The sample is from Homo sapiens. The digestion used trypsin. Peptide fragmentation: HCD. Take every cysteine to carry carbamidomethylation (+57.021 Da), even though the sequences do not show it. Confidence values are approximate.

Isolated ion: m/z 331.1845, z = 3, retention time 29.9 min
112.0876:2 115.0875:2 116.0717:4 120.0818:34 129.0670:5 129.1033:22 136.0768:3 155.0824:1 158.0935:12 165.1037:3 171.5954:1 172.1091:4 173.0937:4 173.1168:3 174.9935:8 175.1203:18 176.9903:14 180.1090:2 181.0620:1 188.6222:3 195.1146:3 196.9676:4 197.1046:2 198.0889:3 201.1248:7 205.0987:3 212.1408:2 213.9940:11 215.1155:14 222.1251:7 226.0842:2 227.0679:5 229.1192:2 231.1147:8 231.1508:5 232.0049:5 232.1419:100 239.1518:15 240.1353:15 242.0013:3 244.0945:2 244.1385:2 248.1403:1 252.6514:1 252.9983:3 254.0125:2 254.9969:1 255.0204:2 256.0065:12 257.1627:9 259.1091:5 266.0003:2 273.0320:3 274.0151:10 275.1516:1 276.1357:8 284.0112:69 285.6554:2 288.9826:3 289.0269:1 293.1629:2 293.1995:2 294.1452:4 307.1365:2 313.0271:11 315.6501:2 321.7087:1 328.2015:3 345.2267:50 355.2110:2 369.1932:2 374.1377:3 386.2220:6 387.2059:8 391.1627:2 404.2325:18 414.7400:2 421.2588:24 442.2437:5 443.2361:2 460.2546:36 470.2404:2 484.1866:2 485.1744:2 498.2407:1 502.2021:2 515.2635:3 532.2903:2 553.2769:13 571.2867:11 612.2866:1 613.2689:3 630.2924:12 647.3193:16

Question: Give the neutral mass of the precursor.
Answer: It is 990.532 Da, since (m/z − 1.00728) × 3 gives that value.

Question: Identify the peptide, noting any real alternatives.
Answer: KQFQDLGR
Confidence: 99%

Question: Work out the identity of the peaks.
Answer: [(112.0876, "imm(R-NH3)"), (120.0818, "imm(F)"), (158.0935, "y1-NH3"), (173.1168, "y3++"), (175.1203, "y1"), (201.1248, "int. DL-CO"), (215.1155, "y2-NH3"), (229.1192, "int. DL"), (232.1419, "y2"), (239.1518, "b2-H2O"), (240.1353, "b2-NH3"), (244.0945, "int. QD"), (248.1403, "int. QF-CO"), (257.1627, "b2"), (276.1357, "int. QF"), (285.6554, "y5-H2O++"), (315.6501, "b5-NH3++"), (328.2015, "y3-NH3"), (345.2267, "y3"), (386.2220, "b3-H2O"), (387.2059, "b3-NH3"), (391.1627, "int. FQD"), (404.2325, "b3"), (442.2437, "y4-H2O"), (460.2546, "y4"), (515.2635, "b4-NH3"), (532.2903, "b4"), (571.2867, "y5-NH3"), (630.2924, "b5-NH3"), (647.3193, "b5")]